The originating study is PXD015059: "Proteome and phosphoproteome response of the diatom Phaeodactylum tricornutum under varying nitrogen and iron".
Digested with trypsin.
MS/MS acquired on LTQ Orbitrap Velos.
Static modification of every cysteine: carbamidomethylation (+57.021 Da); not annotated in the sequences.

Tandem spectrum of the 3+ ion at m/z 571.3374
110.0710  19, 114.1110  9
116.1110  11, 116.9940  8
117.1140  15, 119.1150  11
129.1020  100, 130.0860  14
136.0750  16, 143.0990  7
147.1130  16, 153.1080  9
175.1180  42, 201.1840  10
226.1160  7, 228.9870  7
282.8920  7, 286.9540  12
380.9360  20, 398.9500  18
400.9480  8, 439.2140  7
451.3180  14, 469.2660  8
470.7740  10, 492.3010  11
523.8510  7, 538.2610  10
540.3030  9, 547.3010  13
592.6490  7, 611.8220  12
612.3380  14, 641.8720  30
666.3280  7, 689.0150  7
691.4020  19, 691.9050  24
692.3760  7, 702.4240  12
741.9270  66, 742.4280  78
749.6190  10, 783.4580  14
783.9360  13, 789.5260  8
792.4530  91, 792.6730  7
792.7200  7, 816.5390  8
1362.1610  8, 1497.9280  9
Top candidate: KTTVSVHTRPVAFIR
Posterior probability: 90%
Modified residues: none; Formula: C77H130N24O20; Calculated monoisotopic mass: 1710.9893 Da; Matched intensity: 44%; Bonds covered: 6 of 14; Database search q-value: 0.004; Residues the ladder does not order: S5-R9, P10-I14
Ions assigned: 110.07: immonium H, 175.12: y1, 540.30: y9-17^2, 641.87: y11^2, 691.40: y12^2, 691.91: y12^2+i, 702.42: y6, 741.93: y13^2, 742.43: y13^2+i, 783.94: y14-17^2, 792.45: y14^2